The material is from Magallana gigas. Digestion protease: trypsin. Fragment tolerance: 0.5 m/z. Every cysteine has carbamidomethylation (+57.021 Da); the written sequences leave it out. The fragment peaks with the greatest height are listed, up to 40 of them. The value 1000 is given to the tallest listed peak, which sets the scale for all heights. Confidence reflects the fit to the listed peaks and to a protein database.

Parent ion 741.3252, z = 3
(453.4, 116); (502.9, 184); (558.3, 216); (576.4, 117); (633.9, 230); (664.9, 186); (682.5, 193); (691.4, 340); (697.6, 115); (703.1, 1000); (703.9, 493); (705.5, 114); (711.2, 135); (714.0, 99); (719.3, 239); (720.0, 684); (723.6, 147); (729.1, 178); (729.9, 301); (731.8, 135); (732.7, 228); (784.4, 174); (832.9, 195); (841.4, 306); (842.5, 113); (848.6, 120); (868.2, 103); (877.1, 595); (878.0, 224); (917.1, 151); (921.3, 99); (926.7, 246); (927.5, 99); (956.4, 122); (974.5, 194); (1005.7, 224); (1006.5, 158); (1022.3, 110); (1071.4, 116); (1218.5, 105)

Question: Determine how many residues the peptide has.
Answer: Peptide length = 20 residues.

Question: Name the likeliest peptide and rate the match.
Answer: NCDAHLGHVFDDGPEPTGQR
ID confidence: confident

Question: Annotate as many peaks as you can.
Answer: 453.4: b8^2+, 502.9: b9^2+, 558.3: y5, 576.4: b10^2+, 633.9: b11^2+, 682.5: b12-18^2+, 691.4: b12^2+, 711.2: b6, 720.0: b13^2+, 784.4: y7, 832.9: b15^2+, 841.4: y8, 842.5: y8 isotope, 917.1: y17^2+, 956.4: y9, 974.5: y18^2+, 1071.4: y10, 1218.5: y11

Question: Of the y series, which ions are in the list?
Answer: y5, y7, y8, y9, y10, y11, y17 and y18.

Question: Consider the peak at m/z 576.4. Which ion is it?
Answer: Assignment for m/z 576.4: b10^2+, i.e. the first 10 residues (NCDAHLGHVF), charge 2+.